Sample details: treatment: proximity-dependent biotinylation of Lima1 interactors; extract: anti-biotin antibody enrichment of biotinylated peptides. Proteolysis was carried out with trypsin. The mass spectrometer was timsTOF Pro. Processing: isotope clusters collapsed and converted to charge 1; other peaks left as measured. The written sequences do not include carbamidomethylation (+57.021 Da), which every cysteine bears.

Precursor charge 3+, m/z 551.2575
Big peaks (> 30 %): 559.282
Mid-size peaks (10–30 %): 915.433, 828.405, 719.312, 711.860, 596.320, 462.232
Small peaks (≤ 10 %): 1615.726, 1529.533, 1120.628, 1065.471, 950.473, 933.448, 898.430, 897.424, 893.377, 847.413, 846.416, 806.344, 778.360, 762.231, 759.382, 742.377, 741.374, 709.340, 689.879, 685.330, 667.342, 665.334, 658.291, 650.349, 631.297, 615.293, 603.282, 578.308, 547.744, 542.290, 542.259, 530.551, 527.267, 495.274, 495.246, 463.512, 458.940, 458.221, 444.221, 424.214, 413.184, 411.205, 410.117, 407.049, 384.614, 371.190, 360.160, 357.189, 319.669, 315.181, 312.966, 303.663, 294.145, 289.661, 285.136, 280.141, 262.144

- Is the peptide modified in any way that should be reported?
  No, none.

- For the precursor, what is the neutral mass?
  Mass (neutral) 1650.751 Da, computed as (m/z − 1.00728) × 3.

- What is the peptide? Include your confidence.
  PLHFTYSSCPEASR
ID confidence: confident, 99%

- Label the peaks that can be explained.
  280.141 is y5²⁺; 285.136 is HF internal; 289.661 is b5-H2O²⁺; 315.181 is y3-H2O; 360.160 is y6²⁺; 371.190 is b6-H2O²⁺; 444.221 is y4-H2O; 458.221 is b8-H2O²⁺; 462.232 is y4; 495.274 is b4; 542.259 is y5-NH3; 559.282 is y5; 578.308 is b5-H2O; 596.320 is b5; 719.312 is y6; 741.374 is b6-H2O; 759.382 is b6; 806.344 is y7; 828.405 is b7-H2O; 846.416 is b7; 893.377 is y8; 915.433 is b8-H2O; 933.448 is b8

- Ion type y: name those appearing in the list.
  y4, y5, y6, y7 and y8.

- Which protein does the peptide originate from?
  Ubiquitin-protein ligase E3C (Ube3c, Q80U95), residues 244 to 257.